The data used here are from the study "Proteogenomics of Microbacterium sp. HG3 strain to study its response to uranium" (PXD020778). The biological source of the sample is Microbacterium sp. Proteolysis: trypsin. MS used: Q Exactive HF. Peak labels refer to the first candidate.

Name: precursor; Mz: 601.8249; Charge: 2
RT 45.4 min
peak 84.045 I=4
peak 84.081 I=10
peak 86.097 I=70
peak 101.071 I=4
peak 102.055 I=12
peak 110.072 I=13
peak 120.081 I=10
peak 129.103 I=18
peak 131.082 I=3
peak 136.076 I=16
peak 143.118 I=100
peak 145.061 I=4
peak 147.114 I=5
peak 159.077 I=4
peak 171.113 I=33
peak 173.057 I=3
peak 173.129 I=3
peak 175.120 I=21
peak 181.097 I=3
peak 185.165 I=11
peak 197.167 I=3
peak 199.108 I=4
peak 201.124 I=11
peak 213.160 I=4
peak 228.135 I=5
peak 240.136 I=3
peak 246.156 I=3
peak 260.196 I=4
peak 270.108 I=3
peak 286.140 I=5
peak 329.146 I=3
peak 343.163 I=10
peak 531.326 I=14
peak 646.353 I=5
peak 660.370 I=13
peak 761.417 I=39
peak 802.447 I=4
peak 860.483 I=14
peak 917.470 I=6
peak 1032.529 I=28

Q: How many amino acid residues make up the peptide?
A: Residue count: 12.

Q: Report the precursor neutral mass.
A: Taking the proton mass 1.00728 off the m/z and then multiplying by 2 gives 1201.635 Da.

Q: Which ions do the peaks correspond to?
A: 84.045 = imm E-H2O, 86.097 = imm L/I, 102.055 = imm E, 143.118 = a2, 145.061 = GD-CO internal, 171.113 = b2, 173.057 = GD internal, 173.129 = VT-CO internal, 175.120 = y1, 201.124 = VT internal, 228.135 = b3, 246.156 = y2, 286.140 = IGD internal, 343.163 = b4, 531.326 = y5, 660.370 = y6, 761.417 = y7, 860.483 = y8, 1032.529 = y10

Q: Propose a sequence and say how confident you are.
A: {"GIGDVTETAIAR": 0.99}

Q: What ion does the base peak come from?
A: The ion a2 gives the peak at m/z 143.118; it corresponds to the first 2 residues (GI), charge 1+, minus CO.